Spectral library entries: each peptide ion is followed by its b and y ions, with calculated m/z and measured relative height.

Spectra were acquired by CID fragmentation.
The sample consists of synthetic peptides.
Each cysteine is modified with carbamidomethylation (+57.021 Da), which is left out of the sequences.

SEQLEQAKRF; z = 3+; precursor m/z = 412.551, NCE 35
166.086 | 1 = y1
217.082 | 16 = b2
261.163 | 1 = y4²⁺
322.187 | 1 = y2
325.193 | 2 = y5²⁺
345.140 | 2 = b3
389.714 | 7 = y6²⁺
446.256 | 29 = y7²⁺
450.282 | 1 = y3
457.733 | 1 = b8²⁺
458.225 | 1 = b4
510.285 | 100 = y8²⁺
521.319 | 1 = y4
535.783 | 1 = b9²⁺
574.807 | 4 = y9²⁺
587.267 | 1 = b5
649.378 | 1 = y5
715.326 | 1 = b6
778.421 | 1 = y6
786.363 | 1 = b7
891.505 | 1 = y7
914.458 | 1 = b8

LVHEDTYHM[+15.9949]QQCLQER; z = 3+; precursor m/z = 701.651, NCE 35
213.160 | 1 = b2
240.134 | 1 = b4²⁺
273.156 | 1 = y4²⁺
304.162 | 3 = y2
348.172 | 1 = b6²⁺
350.219 | 16 = b3
353.171 | 1 = y5²⁺
417.200 | 1 = y6²⁺
432.220 | 5 = y3
479.261 | 6 = b4
481.230 | 2 = y7²⁺
498.233 | 8 = b8²⁺
545.304 | 6 = y4
554.747 | 13 = y8²⁺
571.750 | 11 = b9²⁺
594.288 | 13 = b5
623.277 | 7 = y9²⁺
635.780 | 7 = b10²⁺
695.336 | 3 = b6
704.808 | 1 = y10²⁺
705.335 | 3 = y5
755.332 | 13 = y11²⁺
779.824 | 5 = b12²⁺
812.846 | 38 = y12²⁺
833.393 | 12 = y6
836.366 | 7 = b13²⁺
858.399 | 7 = b7
877.367 | 81 = y13²⁺
900.396 | 5 = b14²⁺
945.897 | 100 = y14²⁺
961.452 | 13 = y7
964.917 | 8 = b15²⁺
995.431 | 7 = y15²⁺
995.458 | 7 = b8
1108.487 | 5 = y8
1142.494 | 1 = b9
1245.546 | 1 = y9
1270.552 | 1 = b10
1398.611 | 1 = b11
1509.657 | 1 = y11
1624.684 | 1 = y12
1671.725 | 1 = b13

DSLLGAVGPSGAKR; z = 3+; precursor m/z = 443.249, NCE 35
152.111 | 1 = y2²⁺
175.119 | 5 = y1
203.066 | 6 = b2
216.140 | 1 = y4²⁺
259.656 | 1 = y5²⁺
303.214 | 1 = y2
308.182 | 7 = y6²⁺
316.150 | 15 = b3
336.693 | 39 = y7²⁺
374.251 | 1 = y3
386.227 | 25 = y8²⁺
421.746 | 17 = y9²⁺
429.234 | 34 = b4
431.272 | 10 = y4
450.257 | 100 = y10²⁺
486.256 | 3 = b5
506.799 | 59 = y11²⁺
518.305 | 2 = y5
557.293 | 4 = b6
563.341 | 39 = y12²⁺
577.314 | 1 = b13²⁺
615.357 | 5 = y6
656.361 | 6 = b7
672.379 | 5 = y7
713.383 | 1 = b8
771.447 | 1 = y8
810.436 | 1 = b9
897.468 | 1 = b10
899.506 | 1 = y10
954.489 | 1 = b11

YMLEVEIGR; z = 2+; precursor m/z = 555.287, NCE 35
175.119 | 1 = y1
232.140 | 6 = y2
287.171 | 1 = y5²⁺
295.111 | 35 = b2
345.224 | 9 = y3
351.693 | 1 = y6²⁺
408.195 | 17 = b3
408.235 | 17 = y7²⁺
473.755 | 2 = y8²⁺
474.267 | 28 = y4
537.238 | 22 = b4
573.336 | 32 = y5
636.306 | 11 = b5
702.378 | 38 = y6
765.349 | 7 = b6
815.462 | 100 = y7
878.433 | 6 = b7
935.454 | 2 = b8
946.503 | 3 = y8